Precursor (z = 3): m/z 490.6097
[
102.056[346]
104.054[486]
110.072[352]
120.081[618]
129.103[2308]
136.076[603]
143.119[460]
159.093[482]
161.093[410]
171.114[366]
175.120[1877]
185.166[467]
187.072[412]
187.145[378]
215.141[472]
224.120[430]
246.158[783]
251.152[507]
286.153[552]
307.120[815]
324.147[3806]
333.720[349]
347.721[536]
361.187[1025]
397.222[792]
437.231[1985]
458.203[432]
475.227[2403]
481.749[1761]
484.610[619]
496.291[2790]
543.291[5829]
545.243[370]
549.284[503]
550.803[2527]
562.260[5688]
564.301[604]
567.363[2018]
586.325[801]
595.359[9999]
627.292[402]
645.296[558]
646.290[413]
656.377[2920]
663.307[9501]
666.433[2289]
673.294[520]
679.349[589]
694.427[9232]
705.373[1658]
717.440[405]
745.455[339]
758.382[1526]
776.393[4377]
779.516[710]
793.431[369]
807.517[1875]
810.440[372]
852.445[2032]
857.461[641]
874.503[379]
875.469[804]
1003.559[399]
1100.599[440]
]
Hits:
* ERPLVVLTSNGER, probability 0.98
Modified residues: none; Molecular formula: C62H108N20O21; Bonds covered: 9 of 12; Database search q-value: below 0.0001; From protein: ATPase associated with various cellular activities AAA 5 (DEACI_0222, A0A8S0X701); Position in protein: 161-173; Measured neutral mass: 1468.807 Da; Order not shown by the fragments: E1-R2, P3-L4, G11-E12
Matched peaks: 595.359 b5, 663.307 y6, 694.427 b6, 562.260 y5, 776.393 y7, 496.291 b4, 475.227 y4, 666.433 a6, 567.363 a5, 175.120 y1, 807.517 b7, 758.382 y7-18, 361.187 y3, 875.469 y8, 779.516 a7, 857.461 y8-18, 484.610 parent-18^3, 645.296 y6-18, 286.153 b2, 347.721 b6^2, 215.141 int LT, 458.203 y4-17, 646.290 y6-17, 187.072 int GE, 187.145 int LT-28, 102.056 a1

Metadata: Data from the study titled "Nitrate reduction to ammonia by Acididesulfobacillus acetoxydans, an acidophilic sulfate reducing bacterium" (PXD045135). This sample is of Acididesulfobacillus acetoxydans origin. Digestion: trypsin. How were the spectra acquired? On Orbitrap Exploris 480, using HCD.